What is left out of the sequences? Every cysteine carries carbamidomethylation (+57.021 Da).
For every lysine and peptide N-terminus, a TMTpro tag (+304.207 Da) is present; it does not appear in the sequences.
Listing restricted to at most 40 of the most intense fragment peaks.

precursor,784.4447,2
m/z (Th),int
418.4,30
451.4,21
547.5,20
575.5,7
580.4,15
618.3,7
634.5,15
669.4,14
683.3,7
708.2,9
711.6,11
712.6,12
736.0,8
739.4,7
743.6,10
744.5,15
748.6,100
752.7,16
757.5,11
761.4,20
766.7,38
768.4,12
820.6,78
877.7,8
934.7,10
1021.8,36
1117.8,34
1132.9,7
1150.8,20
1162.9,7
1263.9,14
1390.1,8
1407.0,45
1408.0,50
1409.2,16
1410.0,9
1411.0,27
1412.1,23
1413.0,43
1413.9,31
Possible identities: {"LESGEPAEK": "high, 99%"}
Calculated mass: 1566.8750 Da
Error: -0.1 ppm
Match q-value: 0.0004
Observed mass: 1566.875 Da
Marked peaks: 451.4 (y1), 580.4 (y2), 748.6 (y4), 877.7 (y5), 934.7 (y6), 1021.8 (y7), 1150.8 (y8), 418.4 (b1), 547.5 (b2), 634.5 (b3), 820.6 (b5), 1117.8 (b8)

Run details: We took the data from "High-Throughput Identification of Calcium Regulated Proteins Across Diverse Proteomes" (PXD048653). Species: Homo sapiens. Sample details: strain: HEK293T; material: cell lysate, soluble fraction after heating; treatment: thermal gradient 42-62 °C (PISA). Proteolysis was carried out with trypsin. Acquisition: CID on Orbitrap Eclipse. Fragment tolerance: 0.5 m/z.